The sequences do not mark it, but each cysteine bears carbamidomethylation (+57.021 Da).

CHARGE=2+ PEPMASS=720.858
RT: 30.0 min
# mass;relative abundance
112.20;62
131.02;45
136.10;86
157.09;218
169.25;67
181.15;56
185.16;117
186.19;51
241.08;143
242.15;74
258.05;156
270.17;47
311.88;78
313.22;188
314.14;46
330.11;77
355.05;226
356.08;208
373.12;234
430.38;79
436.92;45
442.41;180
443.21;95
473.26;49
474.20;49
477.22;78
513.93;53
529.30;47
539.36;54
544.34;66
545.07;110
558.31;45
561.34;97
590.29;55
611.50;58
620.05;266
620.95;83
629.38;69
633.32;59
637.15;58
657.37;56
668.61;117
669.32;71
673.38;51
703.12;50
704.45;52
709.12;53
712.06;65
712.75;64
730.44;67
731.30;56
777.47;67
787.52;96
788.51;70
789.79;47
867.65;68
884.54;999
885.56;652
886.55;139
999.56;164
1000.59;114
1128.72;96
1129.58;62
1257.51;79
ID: ALQEDPGGEAQVAR (firm)
Molecular formula: C59H97N19O23
Theoretical neutral mass: 1439.7005 Da
Matched intensity: 49%
Bonds covered: 9 of 13
Residues the ladder does not order: A1-L2, Q11-R14
Matched peaks:
  157.09 y1-H2O or a2
  185.16 b2
  313.22 b3
  442.41 b4
  473.26 y4
  529.30 a5
  539.36 b5-H2O
  544.34 y5
  620.05 y12-H2O 2+
  673.38 y6
  712.06 parent-H2O 2+
  730.44 y7
  787.52 y8
  884.54 y9
  885.56 y9 isotope
  999.56 y10
  1000.59 y10 isotope
  1128.72 y11
  1129.58 y11 isotope

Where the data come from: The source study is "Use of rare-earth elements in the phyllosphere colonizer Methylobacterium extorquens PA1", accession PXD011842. The material is from Methylorubrum extorquens PA1. The sample: strain: PA1; material: bacterial cells. The digest was prepared with trypsin. Instrument: Orbitrap Fusion; fragmentation: HCD. Fragment m/z values are accurate only to about 0.5.